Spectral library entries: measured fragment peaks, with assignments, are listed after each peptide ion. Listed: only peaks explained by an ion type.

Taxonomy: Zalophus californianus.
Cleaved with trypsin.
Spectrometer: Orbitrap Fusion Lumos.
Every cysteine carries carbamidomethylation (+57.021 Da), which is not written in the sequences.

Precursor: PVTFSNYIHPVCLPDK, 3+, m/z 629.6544
[110.07,253] H immonium
[120.08,118] F immonium
[129.10,100] y1-H2O
[130.09,71] y1-NH3
[136.08,177] Y immonium
[147.11,131] y1
[169.13,1000] a2
[173.13,48] internal VT-CO
[197.13,331] b2
[201.12,76] internal VT
[202.08,53] internal SN
[213.09,65] internal PD
[221.13,216] internal TF-CO
[249.12,85] internal TF
[262.14,80] y2
[280.17,47] b3-H2O
[298.18,97] b3
[341.18,62] y3-H2O
[357.16,153] internal PVC
[359.19,410] y3
[365.15,93] internal SNY
[414.72,44] y7^2+
[470.25,116] internal PVCL
[472.28,65] y4
[483.25,68] y8^2+
[512.22,45] internal FSNY
[632.31,135] y5
[708.34,37] b12^2+
[721.86,82] y12^2+
[731.38,82] y6
[791.37,43] b7-H2O
[795.40,45] y13^2+
[809.39,45] b7
[828.43,722] y7
[845.92,108] y14^2+
[846.42,137] y14^2+ M+1
[895.46,39] y15^2+
[947.48,138] y8-H2O
[965.49,300] y8
[1078.58,142] y9
[1241.64,56] y10
[1442.71,73] y12
Probability correct: 99%